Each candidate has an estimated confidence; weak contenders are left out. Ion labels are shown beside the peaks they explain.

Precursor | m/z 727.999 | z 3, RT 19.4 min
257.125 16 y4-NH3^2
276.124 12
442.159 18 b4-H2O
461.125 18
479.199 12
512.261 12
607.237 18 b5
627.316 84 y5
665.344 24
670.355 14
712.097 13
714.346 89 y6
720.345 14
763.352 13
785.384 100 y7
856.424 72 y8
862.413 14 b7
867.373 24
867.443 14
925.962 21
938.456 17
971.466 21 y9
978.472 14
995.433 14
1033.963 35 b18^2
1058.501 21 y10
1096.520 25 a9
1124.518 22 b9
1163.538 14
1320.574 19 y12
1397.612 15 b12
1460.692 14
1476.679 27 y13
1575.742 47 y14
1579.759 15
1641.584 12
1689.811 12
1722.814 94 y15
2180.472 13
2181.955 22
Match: DDTQFVRFDSDAASPREEP
Confidence: very high, 99%
PTMs: none
Molecular formula: C92H136N26O36
Monoisotopic mass: 2180.9611 Da
Bonds covered: 11 of 18
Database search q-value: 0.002
Neutral mass: 2180.975 Da

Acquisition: Taxon: Homo sapiens. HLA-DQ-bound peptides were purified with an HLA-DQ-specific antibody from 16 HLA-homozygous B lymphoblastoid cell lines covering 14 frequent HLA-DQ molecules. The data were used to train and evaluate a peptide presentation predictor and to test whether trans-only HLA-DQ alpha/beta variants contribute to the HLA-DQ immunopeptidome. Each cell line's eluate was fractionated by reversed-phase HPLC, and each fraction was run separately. Protease treatment was omitted before the peptides were measured. The experiment used TripleTOF 5600 as its mass spectrometer.